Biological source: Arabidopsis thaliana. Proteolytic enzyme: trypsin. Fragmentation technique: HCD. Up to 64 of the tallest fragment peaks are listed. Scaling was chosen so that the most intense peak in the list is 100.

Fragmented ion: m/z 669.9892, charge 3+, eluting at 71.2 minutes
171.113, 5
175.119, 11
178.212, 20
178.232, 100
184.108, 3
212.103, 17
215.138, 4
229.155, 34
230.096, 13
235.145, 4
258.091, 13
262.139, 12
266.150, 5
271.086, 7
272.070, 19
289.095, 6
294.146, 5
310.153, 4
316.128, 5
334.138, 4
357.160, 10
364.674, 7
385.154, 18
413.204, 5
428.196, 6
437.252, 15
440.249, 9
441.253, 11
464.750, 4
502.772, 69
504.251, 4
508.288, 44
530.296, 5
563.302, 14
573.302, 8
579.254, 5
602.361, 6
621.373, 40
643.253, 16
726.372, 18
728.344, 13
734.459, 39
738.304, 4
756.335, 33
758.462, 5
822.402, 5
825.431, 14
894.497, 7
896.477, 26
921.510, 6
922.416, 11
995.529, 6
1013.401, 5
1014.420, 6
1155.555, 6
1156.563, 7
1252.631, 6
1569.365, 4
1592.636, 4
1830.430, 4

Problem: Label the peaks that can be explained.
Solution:
756.335 → b7
896.477 → y8
726.372 → y6
643.253 → b6
825.431 → y7
563.302 → y5
728.344 → a7
262.139 → y2
922.416 → b17-H2O++
357.160 → int(PC[+57.0215]V)
1156.563 → y10 M+1
995.529 → y9
1155.555 → y10
428.196 → int(GIPC[+57.0215])
1252.631 → y11
1013.401 → b9
579.254 → b6-CH4SO
310.153 → b3

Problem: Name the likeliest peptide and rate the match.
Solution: TAHEM[+15.9949]GIPC[+57.0215]VAVYSTIDK
ID confidence: very high, 99%